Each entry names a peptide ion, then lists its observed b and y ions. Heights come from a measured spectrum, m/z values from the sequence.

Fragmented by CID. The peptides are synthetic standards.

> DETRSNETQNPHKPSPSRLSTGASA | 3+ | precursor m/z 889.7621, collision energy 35
248.124 : 1 = y3 | 346.124 : 1 = b3 | 406.193 : 1 = y5 | 425.225 : 1 = y9 2+ | 467.199 : 1 = b8 2+
493.225 : 1 = y6 | 502.226 : 1 = b4 | 517.267 : 1 = y11 2+ | 531.228 : 1 = b9 2+ | 565.794 : 1 = y12 2+
588.250 : 2 = b10 2+ | 589.258 : 2 = b5 | 606.309 : 1 = y7 | 629.841 : 3 = y13 2+ | 636.776 : 2 = b11 2+
698.371 : 3 = y14 2+ | 703.301 : 4 = b6 | 705.306 : 12 = b12 2+ | 746.897 : 6 = y15 2+ | 762.410 : 1 = y8
769.353 : 84 = b13 2+ | 803.918 : 1 = y16 2+ | 817.880 : 3 = b14 2+ | 832.343 : 12 = b7 | 849.442 : 1 = y9
861.396 : 3 = b15 2+ | 867.948 : 2 = y17 2+ | 909.922 : 1 = b16 2+ | 918.472 : 6 = y18 2+ | 933.391 : 2 = b8
946.495 : 6 = y10 | 953.438 : 1 = b17 2+ | 982.993 : 1 = y19 2+ | 1031.489 : 2 = b18 2+ | 1033.527 : 3 = y11
1040.014 : 1 = y20 2+ | 1061.449 : 7 = b9 | 1088.031 : 1 = b19 2+ | 1130.580 : 100 = y12 | 1131.547 : 55 = b20 2+
1161.581 : 1 = y22 2+ | 1175.492 : 26 = b10 | 1182.070 : 1 = b21 2+ | 1210.581 : 1 = b22 2+ | 1246.100 : 2 = b23 2+
1258.675 : 7 = y13 | 1272.545 : 2 = b11 | 1289.616 : 1 = b24 2+ | 1395.734 : 1 = y14 | 1409.604 : 3 = b12
1492.787 : 1 = y15 | 1537.699 : 1 = b13 | 1606.830 : 1 = y16 | 1721.784 : 1 = b15

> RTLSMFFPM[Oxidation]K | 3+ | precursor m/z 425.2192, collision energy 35
147.113 : 8 = y1 | 186.124 : 1 = b3 2+ | 196.104 : 3 = y3 2+ | 229.640 : 3 = b4 2+ | 258.156 : 2 = b2
269.638 : 39 = y4 2+ | 294.148 : 14 = y2 | 295.160 : 14 = b5 2+ | 343.173 : 85 = y5 2+ | 368.694 : 68 = b6 2+
371.240 : 11 = b3 | 391.201 : 92 = y3 | 408.693 : 26 = y6 2+ | 442.228 : 74 = b7 2+ | 452.209 : 6 = y7 2+
458.272 : 36 = b4 | 490.755 : 7 = b8 2+ | 538.269 : 90 = y4 | 559.275 : 1 = y9 2+ | 564.272 : 25 = b9 2+
589.313 : 100 = b5 | 685.338 : 58 = y5 | 736.381 : 41 = b6 | 816.378 : 3 = y6 | 883.449 : 3 = b7

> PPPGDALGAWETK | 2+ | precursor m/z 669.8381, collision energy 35
195.113 : 1 = b2 | 248.160 : 5 = y2 | 292.166 : 1 = b3 | 346.174 : 1 = y6 2+ | 349.187 : 1 = b4
377.203 : 1 = y3 | 438.235 : 1 = y8 2+ | 464.214 : 8 = b5 | 524.259 : 2 = y10 2+ | 535.251 : 1 = b6
563.282 : 6 = y4 | 572.785 : 38 = y11 2+ | 621.312 : 100 = y12 2+ | 634.320 : 2 = y5 | 648.335 : 7 = b7
691.341 : 8 = y6 | 705.357 : 1 = b8 | 776.394 : 3 = b9 | 804.425 : 4 = y7 | 875.462 : 13 = y8
962.473 : 2 = b10 | 990.489 : 2 = y9 | 1047.510 : 4 = y10 | 1091.516 : 12 = b11 | 1144.563 : 24 = y11
1192.563 : 3 = b12 | 1241.616 : 3 = y12

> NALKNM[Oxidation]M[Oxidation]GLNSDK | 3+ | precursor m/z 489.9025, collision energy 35
147.113 : 1 = y1 | 175.090 : 1 = y3 2+ | 186.087 : 14 = b2 | 232.111 : 1 = y4 2+ | 262.140 : 1 = y2
271.158 : 1 = b5 2+ | 299.171 : 8 = b3 | 349.172 : 1 = y3 | 390.681 : 1 = y7 2+ | 418.194 : 3 = b7 2+
427.266 : 1 = b4 | 446.704 : 2 = b8 2+ | 463.215 : 10 = y4 | 503.246 : 1 = b9 2+ | 521.221 : 5 = y9 2+
541.309 : 1 = b5 | 560.268 : 1 = b10 2+ | 576.299 : 3 = y5 | 585.268 : 48 = y10 2+ | 603.784 : 1 = b11 2+
633.320 : 11 = y6 | 641.810 : 100 = y11 2+ | 661.297 : 1 = b12 2+ | 677.329 : 9 = y12 2+ | 688.345 : 1 = b6
780.356 : 1 = y7 | 835.380 : 1 = b7 | 892.402 : 1 = b8 | 927.391 : 1 = y8 | 1041.434 : 1 = y9

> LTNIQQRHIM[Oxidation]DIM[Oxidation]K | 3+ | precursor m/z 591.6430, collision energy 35
204.120 : 1 = y3 2+ | 215.139 : 2 = b2 | 294.148 : 1 = y2 | 329.182 : 3 = b3 | 335.151 : 1 = y5 2+
391.693 : 1 = y6 2+ | 407.232 : 9 = y3 | 427.746 : 1 = b7 2+ | 442.266 : 2 = b4 | 460.222 : 1 = y7 2+
496.275 : 4 = b8 2+ | 522.259 : 2 = y4 | 538.273 : 4 = y8 2+ | 552.817 : 4 = b9 2+ | 570.325 : 100 = b5
602.302 : 2 = y9 2+ | 626.335 : 3 = b10 2+ | 666.332 : 7 = y10 2+ | 669.295 : 4 = y5 | 683.848 : 25 = b11 2+
698.383 : 1 = b6 | 722.874 : 6 = y11 2+ | 740.390 : 7 = b12 2+ | 779.895 : 27 = y12 2+ | 782.379 : 6 = y6
813.908 : 13 = b13 2+ | 830.419 : 9 = y13 2+ | 854.484 : 1 = b7 | 919.438 : 1 = y7 | 991.543 : 2 = b8
1075.539 : 1 = y8 | 1104.627 : 1 = b9 | 1203.597 : 1 = y9 | 1251.663 : 1 = b10 | 1331.656 : 1 = y10
1366.690 : 1 = b11